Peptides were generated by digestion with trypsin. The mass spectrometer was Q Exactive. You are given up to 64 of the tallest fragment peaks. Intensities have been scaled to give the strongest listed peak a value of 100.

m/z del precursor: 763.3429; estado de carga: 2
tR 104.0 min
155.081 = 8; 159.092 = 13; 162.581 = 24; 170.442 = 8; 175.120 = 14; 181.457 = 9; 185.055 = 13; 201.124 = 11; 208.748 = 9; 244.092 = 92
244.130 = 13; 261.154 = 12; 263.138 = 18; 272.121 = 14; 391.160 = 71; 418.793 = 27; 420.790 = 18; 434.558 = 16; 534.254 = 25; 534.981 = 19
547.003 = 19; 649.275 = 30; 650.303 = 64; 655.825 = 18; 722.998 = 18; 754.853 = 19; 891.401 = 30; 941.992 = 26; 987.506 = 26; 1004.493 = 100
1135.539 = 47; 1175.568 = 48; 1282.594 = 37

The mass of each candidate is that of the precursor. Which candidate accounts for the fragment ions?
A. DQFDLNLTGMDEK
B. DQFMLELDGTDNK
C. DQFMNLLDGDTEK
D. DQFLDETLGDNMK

B, which is DQFMLELDGTDNK.

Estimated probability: 0.99
Fragment matches: 261.154: y2 +NK, 534.254: y5 +GTD, 649.275: y6 +D, 891.401: y8 +EL, 1004.493: y9 +L, 1135.539: y10 +M, 1282.594: y11 +F, 244.092: b2 +DQ, 391.160: b3 +F, 244.130: y2-NH3